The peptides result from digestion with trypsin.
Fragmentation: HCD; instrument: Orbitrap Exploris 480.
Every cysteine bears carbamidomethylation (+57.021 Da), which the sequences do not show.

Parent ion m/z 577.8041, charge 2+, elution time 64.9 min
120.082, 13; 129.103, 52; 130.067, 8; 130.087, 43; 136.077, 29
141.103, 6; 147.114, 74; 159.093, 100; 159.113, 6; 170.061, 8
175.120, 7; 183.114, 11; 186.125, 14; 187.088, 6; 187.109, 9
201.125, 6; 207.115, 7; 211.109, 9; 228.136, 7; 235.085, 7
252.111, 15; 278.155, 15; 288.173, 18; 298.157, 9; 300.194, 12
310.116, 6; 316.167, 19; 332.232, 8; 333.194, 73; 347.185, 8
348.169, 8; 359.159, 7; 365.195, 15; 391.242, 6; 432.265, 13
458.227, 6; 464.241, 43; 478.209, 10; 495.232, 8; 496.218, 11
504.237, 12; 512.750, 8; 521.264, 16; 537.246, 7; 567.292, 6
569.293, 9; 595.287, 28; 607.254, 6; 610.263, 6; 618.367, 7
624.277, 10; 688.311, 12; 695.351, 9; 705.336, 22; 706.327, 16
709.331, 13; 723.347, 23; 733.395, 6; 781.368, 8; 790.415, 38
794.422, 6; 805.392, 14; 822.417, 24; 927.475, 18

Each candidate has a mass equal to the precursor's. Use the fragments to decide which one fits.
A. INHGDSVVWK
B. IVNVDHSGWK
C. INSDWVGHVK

Result: A, INHGDSVVWK. Tally of matched b and y ions: 15 for A, 4 for B and 5 for C.

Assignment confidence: firm
Ion assignments:
immonium W	159.093
y1	147.114
y2	333.194
y1-H2O	129.103
y1-NH3	130.087
y8^2+	464.241
y7	790.415
b8	822.417
b7	723.347
b7-H2O	705.336
y2-NH3	316.167
y8	927.475
y9^2+	521.264
b7-NH3	706.327
internal-NH	252.111
b3	365.195
b8-NH3	805.392
y3	432.265
b6	624.277
internal-SV	187.109
precursor-NH3^2+	569.293
a7	695.351
b2-NH3	211.109
y9-NH3^2+	512.750
b3-NH3	348.169
b3-H2O	347.185
y5	618.367
b2	228.136
b5	537.246
internal-GDSV	359.159
b6-NH3	607.254
internal-HGD	310.116
a8	794.422
y6	733.395
internal-SV-CO	159.113